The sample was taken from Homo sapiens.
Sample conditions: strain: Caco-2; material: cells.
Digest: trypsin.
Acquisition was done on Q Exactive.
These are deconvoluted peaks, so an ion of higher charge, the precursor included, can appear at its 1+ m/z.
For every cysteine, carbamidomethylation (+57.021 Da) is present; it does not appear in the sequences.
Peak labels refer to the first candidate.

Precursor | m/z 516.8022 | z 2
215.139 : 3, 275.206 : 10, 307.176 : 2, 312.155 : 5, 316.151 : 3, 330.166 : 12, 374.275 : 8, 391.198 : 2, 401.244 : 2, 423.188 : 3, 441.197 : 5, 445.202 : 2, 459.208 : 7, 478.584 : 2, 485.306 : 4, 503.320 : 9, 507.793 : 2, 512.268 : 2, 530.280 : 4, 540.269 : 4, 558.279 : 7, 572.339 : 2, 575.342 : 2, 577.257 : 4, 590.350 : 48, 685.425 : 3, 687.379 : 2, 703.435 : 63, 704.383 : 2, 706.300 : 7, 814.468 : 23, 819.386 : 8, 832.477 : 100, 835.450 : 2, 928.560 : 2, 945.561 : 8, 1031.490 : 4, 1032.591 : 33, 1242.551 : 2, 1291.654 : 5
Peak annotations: 275.206 is y2, 312.155 is b3-H2O, 316.151 is int SEV, 330.166 is b3, 374.275 is y3, 459.208 is int ELSE, 485.306 is y4-H2O, 503.320 is y4, 507.793 is parent-H2O^2, 512.268 is b5-H2O, 530.280 is b5, 572.339 is y5-H2O, 590.350 is y5, 685.425 is y6-H2O, 703.435 is y6, 814.468 is y7-H2O, 832.477 is y7, 945.561 is y8, 1032.591 is parent
Leading candidate: SLELSEVKK
Posterior probability: 0.99
Alternatives: none close
Molecular formula: C45H81N11O16; Precursor mass error: +3.5 ppm; Intensity explained: 83%; Backbone bonds with an ion: 7 of 8; Protein match: Golgin subfamily A member 3 (GOLGA3, Q08378); Organism: Homo sapiens; Stretches of unproven order: none